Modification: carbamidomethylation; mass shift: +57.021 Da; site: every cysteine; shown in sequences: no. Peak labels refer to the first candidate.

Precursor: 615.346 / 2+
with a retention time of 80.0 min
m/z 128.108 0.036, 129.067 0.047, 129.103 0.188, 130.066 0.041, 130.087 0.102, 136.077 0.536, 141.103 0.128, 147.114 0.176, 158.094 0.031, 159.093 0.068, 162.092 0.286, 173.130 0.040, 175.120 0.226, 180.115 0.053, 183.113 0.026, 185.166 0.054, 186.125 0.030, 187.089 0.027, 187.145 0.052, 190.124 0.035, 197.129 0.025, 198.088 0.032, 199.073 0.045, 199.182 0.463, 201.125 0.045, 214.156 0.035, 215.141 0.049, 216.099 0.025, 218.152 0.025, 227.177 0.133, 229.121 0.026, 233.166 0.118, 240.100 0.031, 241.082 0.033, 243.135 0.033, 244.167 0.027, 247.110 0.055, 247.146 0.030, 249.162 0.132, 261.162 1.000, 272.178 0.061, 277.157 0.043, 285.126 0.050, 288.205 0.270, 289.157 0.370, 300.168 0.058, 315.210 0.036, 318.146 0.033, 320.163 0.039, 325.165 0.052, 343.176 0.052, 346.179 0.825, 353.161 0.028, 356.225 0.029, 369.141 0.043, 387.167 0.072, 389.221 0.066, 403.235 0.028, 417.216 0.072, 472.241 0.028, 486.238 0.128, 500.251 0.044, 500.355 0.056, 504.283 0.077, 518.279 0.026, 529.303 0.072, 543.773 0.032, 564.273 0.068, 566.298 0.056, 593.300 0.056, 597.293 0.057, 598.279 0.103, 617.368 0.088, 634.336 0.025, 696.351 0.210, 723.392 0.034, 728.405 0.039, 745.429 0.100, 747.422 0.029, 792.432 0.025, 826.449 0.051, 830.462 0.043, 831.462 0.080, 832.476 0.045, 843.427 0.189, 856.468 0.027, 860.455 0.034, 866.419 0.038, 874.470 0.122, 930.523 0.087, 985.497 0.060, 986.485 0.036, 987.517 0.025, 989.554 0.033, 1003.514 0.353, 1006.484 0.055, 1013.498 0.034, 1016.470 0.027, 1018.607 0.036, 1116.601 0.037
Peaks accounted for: {"y(1) +R": 175.120, "y(2) +L": 288.205, "y(3) +D": 403.235, "y(4) +T": 504.283, "y(5) +L": 617.368, "y(6) +Q": 745.429, "y(7) +E": 874.470, "y(8) +E": 1003.514, "y(9) +I": 1116.601, "b(2) +LI": 227.177, "b(3) +E": 356.225, "y(1)-NH3": 158.094, "y(6)-NH3": 728.405, "y(7)-H2O": 856.468, "y(8)-H2O": 985.497, "y(8)-NH3": 986.485, "a(2)": 199.182, "int(EQLT)": 472.241}
Call: LIEEQLTDLR
How sure: 0.99
Mods: none
Matched intensity: 23%
Cleavages seen: 9 of 9
Order not shown by the fragments: none

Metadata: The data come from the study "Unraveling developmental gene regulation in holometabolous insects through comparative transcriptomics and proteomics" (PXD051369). In terms of species, the sample is from Bombyx mori. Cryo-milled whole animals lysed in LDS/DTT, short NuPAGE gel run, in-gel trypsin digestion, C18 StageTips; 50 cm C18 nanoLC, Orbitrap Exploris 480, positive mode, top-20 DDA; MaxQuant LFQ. The sample: material: whole animal; time: egg, freshly laid (white); stage: egg. Peptides were produced with trypsin as the protease. For these measurements the instrument was Orbitrap Exploris 480 and fragmentation was done by HCD.